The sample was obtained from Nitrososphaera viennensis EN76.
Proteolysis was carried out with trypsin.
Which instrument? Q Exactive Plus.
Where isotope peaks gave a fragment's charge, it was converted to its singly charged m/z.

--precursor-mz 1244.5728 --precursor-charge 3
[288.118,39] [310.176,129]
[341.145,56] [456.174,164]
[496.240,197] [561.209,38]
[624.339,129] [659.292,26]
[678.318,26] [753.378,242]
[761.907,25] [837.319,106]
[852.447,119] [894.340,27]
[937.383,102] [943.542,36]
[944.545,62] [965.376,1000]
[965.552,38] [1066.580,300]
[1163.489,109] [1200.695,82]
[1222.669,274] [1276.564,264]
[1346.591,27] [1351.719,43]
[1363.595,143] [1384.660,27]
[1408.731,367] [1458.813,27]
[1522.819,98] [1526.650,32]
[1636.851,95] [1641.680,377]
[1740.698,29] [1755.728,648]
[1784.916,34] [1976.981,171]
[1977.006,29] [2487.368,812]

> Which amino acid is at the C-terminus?
Residue: lysine (K).

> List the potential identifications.
C[Carbamidomethyl]ERDFEGAPTLSYDNPNEDLGEGVTLVEKGEYK
Match confidence: 99%

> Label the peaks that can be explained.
[(310.176, "y2"), (341.145, "int. PNE"), (456.174, "int. PNED"), (496.240, "y4"), (561.209, "b4"), (624.339, "y5"), (753.378, "y6"), (837.319, "b6"), (852.447, "y7"), (894.340, "b7"), (937.383, "a8"), (965.376, "b8"), (1066.580, "y9"), (1163.489, "b10"), (1222.669, "y11"), (1276.564, "b11"), (1351.719, "y12"), (1363.595, "b12"), (1408.731, "y13"), (1526.650, "b13"), (1636.851, "y15"), (1641.680, "b14"), (1755.728, "b15"), (1976.981, "y18")]